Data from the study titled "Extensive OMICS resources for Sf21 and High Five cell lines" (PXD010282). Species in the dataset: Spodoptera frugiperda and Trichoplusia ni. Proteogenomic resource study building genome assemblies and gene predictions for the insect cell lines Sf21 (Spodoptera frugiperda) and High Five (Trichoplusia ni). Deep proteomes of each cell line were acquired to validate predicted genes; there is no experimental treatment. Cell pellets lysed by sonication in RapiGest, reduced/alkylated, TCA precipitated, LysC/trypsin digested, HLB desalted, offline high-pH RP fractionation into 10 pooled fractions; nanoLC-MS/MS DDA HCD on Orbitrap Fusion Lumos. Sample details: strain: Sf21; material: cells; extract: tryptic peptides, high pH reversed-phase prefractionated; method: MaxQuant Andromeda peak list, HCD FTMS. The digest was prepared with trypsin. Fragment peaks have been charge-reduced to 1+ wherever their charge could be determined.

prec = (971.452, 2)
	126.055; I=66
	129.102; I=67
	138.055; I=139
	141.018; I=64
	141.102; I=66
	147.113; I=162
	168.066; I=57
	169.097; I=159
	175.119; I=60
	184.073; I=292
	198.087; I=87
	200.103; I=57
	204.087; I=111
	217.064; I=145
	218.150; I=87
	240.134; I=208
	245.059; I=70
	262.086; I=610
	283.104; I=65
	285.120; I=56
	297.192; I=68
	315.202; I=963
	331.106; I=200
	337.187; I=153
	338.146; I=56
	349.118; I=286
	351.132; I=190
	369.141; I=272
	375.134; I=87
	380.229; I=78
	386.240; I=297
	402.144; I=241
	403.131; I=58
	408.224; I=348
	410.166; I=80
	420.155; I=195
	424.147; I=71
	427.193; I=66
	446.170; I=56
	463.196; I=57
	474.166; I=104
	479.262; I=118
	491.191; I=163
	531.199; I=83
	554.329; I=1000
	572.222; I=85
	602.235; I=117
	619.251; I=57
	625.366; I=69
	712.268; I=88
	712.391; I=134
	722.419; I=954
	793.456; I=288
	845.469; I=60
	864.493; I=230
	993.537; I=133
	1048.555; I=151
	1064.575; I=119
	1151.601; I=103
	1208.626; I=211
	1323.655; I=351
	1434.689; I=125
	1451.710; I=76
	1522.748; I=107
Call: M[Oxidation]NSAAQN[Deamidated]GSAEAAPAPAAPAK (almost certain)
PTMs: oxidation on M1 and deamidation on N7; Explained intensity: 76%; Species: Spodoptera frugiperda
What each peak is: y1 (147.11); y2 (218.15); y3 (315.20); y4 (386.24); y6 (554.33); y7 (625.37); y8 (722.42); y9 (793.46); y10 (864.49); y11 (993.54); y12 (1064.58); y13 (1151.60); y14 (1208.63); y15 (1323.66); y16 (1451.71); y17 (1522.75); b2 (262.09); b3 (349.12); b4 (420.16); b5 (491.19); b6 (619.25); y1-H2O (129.10); y3-H2O (297.19); y16-NH3 (1434.69); b2-CH4SO (198.09); b2-NH3 (245.06); b3-CH4SO (285.12); b3-H2O (331.11); b4-H2O (402.14); b4-NH3 (403.13); b5-CH4SO (427.19); b5-NH3 (474.17); a5 (463.20); internal AP-CO (141.10); internal AP (169.10); internal AQ (200.10); internal AAP (240.13); internal APAP (337.19); internal PAPAA (408.22)